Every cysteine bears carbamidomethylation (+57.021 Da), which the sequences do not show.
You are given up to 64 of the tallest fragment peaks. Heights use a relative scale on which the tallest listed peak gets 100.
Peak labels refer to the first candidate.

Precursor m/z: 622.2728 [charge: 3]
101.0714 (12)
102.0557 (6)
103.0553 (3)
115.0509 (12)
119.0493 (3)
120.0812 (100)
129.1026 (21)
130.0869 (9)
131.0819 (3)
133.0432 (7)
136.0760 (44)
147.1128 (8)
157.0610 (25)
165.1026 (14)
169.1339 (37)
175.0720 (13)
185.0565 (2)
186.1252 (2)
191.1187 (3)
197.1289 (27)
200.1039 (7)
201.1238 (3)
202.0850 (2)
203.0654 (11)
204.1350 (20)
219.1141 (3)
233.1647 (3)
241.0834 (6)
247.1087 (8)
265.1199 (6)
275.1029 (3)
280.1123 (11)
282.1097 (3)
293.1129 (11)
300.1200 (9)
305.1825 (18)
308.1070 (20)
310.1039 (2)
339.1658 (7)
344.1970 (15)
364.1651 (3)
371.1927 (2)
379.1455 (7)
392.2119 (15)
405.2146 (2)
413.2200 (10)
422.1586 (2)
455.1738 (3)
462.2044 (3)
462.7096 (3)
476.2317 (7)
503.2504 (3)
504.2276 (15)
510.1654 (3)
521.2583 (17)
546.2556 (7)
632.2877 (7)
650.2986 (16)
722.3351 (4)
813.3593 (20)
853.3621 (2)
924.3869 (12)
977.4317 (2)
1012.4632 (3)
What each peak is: y(1) +K = 147.1128; y(2) +G = 204.1350; y(3) +T = 305.1825; y(4) +S = 392.2119; y(5) +E = 521.2583; y(6) +E = 650.2986; y(7) +Y = 813.3593; y(9) +AQ = 1012.4632; b(2) +SD = 203.0654; b(3) +P = 300.1200; b(5) +VF = 546.2556; b(7) +CF = 853.3621; b(8) +A = 924.3869; y(1)-H2O = 129.1026; y(1)-NH3 = 130.0869; y(2)-H2O = 186.1252; y(5)-H2O = 503.2504; y(5)-NH3 = 504.2276; y(6)-H2O = 632.2877; y(8)-H2O²⁺ = 462.2044; y(8)-NH3²⁺ = 462.7096; b(2)-H2O = 185.0565; b(3)-H2O = 282.1097; a(2) = 175.0720; internal-PV-CO = 169.1339; internal-FA-CO = 191.1187; internal-PV = 197.1289; internal-AQ = 200.1039; internal-FA = 219.1141; internal-YE-CO = 265.1199; internal-YE-H2O = 275.1029; internal-FC-CO = 280.1123; internal-YE = 293.1129; internal-FC = 308.1070; internal-PVF = 344.1970; internal-CFA = 379.1455; internal-YEE = 422.1586; internal-FCF = 455.1738; internal-PVFCFA = 722.3351; immonium Q = 101.0714; immonium E = 102.0557; immonium F = 120.0812; immonium C(cam) = 133.0432; immonium Y = 136.0760
Suggested sequence: SDPVFCFAQYEESTGK
Estimated confidence: 0.99
Modified residues: only the fixed ones | Molecular formula: C82H117N19O29S | Theoretical neutral mass: 1863.7985 Da | Bonds covered: 12 of 15 | Observed mass: 1863.797 Da | Specificity: one end was not made by the enzyme

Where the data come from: The digesting enzyme was trypsin. Spectra from Q Exactive, fragmentation method HCD.